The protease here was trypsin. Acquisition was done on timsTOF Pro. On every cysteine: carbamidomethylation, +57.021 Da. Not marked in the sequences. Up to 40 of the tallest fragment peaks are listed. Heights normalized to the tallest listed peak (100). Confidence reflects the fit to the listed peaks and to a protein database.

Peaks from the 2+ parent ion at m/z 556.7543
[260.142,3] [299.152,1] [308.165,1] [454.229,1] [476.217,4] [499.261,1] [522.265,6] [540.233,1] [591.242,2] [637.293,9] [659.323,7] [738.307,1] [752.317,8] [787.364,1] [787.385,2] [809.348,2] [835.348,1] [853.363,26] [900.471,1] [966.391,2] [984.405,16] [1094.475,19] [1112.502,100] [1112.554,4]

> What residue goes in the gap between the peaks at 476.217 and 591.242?
The spacing comes out at 115.025. That corresponds to aspartate (D), residue mass 115.027.

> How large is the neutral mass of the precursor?
1111.494 Da = 2 × (m/z − 1.00728).

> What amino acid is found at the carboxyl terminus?
Residue: arginine (R).

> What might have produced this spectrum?
KMTDDFAER
Assignment confidence: near certain, 99%

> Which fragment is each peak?
522.265 = y4; 637.293 = y5; 752.317 = y6; 853.363 = y7; 984.405 = y8; 260.142 = b2; 476.217 = b4; 591.242 = b5; 738.307 = b6; 809.348 = b7; 835.348 = y7-H2O; 966.391 = y8-H2O; 1112.502 = parent

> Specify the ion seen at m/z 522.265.
Ion y4 is the peak at m/z 522.265: the last 4 residues (FAER), charge 1+.

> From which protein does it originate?
methylmalonyl-CoA mutase (Amuc_1983, B2UNS8), residues 571 to 579.